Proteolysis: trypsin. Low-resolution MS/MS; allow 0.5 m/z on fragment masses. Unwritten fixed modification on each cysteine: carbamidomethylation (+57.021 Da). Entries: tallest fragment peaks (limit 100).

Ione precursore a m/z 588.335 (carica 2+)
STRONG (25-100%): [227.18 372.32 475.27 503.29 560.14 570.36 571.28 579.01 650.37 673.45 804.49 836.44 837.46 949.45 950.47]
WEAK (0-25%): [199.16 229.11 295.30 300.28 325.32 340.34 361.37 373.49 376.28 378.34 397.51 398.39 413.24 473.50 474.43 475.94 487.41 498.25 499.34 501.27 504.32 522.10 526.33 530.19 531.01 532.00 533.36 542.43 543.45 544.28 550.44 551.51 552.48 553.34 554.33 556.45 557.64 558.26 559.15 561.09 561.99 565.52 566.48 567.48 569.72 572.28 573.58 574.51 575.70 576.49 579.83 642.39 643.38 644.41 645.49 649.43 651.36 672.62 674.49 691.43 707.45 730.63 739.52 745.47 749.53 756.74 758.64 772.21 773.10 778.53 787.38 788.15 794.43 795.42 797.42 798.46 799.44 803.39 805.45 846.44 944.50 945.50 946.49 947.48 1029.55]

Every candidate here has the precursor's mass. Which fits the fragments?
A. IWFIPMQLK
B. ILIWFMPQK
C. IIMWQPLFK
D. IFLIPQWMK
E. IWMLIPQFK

B; ILIWFMPQK. Per candidate, the matched b and y ions number 5 for A, 14 for B, 8 for C, 3 for D and 6 for E.

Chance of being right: 0.99
Assignments: 199.16 = a2 | 227.18 = b2 | 340.34 = b3 | 372.32 = y3 | 373.49 = y3 isotope | 475.27 = y7^2 | 503.29 = y4 | 504.32 = y4 isotope | 526.33 = b4 | 579.01 = p-H2O^2 | 645.49 = a5 | 650.37 = y5 | 651.36 = y5 isotope | 673.45 = b5 | 674.49 = b5 isotope | 804.49 = b6 | 805.45 = b6 isotope | 836.44 = y6 | 837.46 = y6 isotope | 949.45 = y7 | 950.47 = y7 isotope | 1029.55 = b8